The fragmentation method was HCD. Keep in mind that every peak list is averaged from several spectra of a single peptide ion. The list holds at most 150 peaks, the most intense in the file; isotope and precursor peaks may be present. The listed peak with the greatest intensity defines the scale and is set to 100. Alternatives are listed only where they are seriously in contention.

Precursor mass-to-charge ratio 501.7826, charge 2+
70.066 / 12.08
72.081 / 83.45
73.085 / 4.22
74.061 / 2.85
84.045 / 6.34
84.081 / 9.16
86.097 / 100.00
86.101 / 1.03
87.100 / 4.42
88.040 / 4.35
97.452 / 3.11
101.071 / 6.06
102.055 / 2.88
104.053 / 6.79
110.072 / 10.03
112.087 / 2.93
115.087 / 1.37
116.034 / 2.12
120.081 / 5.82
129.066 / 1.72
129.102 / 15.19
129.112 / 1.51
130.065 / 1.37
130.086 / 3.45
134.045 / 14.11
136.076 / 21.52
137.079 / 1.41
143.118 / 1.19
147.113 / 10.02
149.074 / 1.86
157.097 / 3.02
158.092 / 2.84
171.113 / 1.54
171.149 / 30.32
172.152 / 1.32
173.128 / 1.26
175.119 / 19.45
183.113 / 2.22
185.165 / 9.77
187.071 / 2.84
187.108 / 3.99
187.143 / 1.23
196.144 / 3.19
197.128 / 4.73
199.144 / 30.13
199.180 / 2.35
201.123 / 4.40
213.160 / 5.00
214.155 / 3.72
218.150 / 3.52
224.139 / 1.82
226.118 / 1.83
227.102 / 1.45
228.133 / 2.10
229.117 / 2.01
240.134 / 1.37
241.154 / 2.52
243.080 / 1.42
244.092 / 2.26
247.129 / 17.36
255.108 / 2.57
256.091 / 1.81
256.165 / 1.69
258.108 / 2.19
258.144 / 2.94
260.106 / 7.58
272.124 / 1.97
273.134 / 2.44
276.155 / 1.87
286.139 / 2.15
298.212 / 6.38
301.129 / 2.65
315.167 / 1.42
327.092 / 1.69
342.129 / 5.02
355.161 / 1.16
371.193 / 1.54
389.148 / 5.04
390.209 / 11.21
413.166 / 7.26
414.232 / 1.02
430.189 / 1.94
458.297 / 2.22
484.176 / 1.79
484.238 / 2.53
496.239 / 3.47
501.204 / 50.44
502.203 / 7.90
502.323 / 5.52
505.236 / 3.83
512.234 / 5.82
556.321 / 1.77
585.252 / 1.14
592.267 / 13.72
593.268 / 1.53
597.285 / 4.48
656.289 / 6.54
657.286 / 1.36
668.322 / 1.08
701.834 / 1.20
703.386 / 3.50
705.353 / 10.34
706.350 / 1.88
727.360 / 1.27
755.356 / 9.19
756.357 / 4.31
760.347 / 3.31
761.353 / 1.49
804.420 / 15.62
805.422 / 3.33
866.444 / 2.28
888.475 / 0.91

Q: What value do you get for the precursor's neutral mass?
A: Using (m/z − 1.00728) × 2, the mass is 1001.551 Da.

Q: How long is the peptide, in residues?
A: It has 9 residues.

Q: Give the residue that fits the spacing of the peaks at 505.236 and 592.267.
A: gap=87.031; residue=serine (S); residue mass=87.032

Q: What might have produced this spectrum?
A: VVVLSN(+0.98)TNR
Confidence: high, 95%

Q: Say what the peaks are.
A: immonium V (72.081) | immonium V 13C (73.085) | immonium T (74.061) | immonium L/I (86.097) | immonium L/I 13C (87.100) | immonium R-NH3 (112.087) | immonium R (129.112) | y1-NH3 (158.092) | a2 (171.149) | a2 13C (172.152) | int(LS-CO) (173.128) | y1 (175.119) | int(LS-H2O) (183.113) | int(VL-CO) (185.165) | b2 (199.144) | int(LS) (201.123) | int(VL) (213.160) | b3 (298.212) | y3 (390.209) | y4 (505.236) | y5 (592.267) | y5 13C (593.268) | y6 (705.353) | y6 13C (706.350) | y7 (804.420) | y7 13C (805.422)

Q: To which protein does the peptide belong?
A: Alpha-D-glucose 1-phosphate phosphatase YihX (yihX, P0A8Y3), residues 103 to 111.

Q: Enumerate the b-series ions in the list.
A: b2 and b3.